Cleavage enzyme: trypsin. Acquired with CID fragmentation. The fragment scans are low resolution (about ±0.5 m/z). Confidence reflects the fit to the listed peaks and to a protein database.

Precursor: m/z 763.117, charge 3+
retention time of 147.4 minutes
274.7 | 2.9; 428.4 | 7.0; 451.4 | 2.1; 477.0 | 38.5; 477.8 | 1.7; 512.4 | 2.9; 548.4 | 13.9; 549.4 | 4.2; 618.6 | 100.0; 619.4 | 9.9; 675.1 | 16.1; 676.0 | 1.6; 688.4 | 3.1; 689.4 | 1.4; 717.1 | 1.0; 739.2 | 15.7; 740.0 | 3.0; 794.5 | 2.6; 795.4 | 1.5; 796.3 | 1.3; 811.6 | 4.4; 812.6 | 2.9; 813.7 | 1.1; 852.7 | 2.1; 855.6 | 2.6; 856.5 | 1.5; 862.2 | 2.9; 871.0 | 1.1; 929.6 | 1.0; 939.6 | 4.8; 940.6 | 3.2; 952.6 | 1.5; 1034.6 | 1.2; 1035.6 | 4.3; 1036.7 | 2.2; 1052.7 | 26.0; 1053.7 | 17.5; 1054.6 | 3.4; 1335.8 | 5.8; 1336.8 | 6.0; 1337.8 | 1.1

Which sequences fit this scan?
LLDLENIQIPDAPPPIPK(+304.21) - 99%

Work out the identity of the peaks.
y1 = 451.4, y2 = 548.4, y2++ = 274.7, y5 = 855.6, y5++ = 428.4, y6++ = 477.0, y7++ = 512.4, y9++ = 618.6, y10++ = 675.1, y11++ = 739.2, y13++ = 852.7, b7 = 811.6, b8 = 939.6, b9 = 1052.7, b12 = 1335.8, b7-NH3 = 794.5, b9-NH3 = 1035.6, y2 M+1 = 549.4, b7-NH3 M+1 = 795.4, b7 M+1 = 812.6, y5 M+1 = 856.5, b8 M+1 = 940.6, b9-NH3 M+1 = 1036.7, b9 M+1 = 1053.7, b12 M+1 = 1336.8

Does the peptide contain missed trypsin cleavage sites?
None.

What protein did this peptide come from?
Engulfment and cell motility protein 1 (ELMO1, Q92556), residues 698 to 715.